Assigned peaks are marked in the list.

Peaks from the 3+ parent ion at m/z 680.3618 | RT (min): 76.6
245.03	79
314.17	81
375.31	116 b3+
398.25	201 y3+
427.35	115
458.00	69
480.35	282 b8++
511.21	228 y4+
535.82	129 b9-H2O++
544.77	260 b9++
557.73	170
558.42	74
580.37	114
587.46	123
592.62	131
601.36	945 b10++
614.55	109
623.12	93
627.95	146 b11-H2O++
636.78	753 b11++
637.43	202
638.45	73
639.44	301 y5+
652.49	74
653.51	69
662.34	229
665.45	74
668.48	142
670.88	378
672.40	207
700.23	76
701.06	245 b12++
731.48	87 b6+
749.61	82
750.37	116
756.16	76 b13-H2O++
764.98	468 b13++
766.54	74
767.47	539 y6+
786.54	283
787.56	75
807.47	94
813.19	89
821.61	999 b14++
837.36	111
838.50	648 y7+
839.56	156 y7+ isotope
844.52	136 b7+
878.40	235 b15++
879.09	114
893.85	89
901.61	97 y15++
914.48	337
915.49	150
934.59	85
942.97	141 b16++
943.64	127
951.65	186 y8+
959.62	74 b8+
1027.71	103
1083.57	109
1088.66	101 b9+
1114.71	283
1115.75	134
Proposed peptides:
1. TK[+8.0142]HNLEIDELAQQLNEK[+8.0142] [almost certain]
Mods: a heavy SILAC label on K2 and a heavy SILAC label on K17
Precursor error: -1.5 ppm
Explained intensity: 60%
Cleavages seen: 13 of 16
Species: Staphylococcus aureus

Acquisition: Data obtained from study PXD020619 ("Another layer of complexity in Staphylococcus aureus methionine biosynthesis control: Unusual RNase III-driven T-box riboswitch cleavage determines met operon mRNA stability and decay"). The sample analysed here came from Staphylococcus aureus subsp. aureus str. Newman. Digestion protease: trypsin. These are CID spectra. Expect fragment mass errors of up to 0.5 m/z.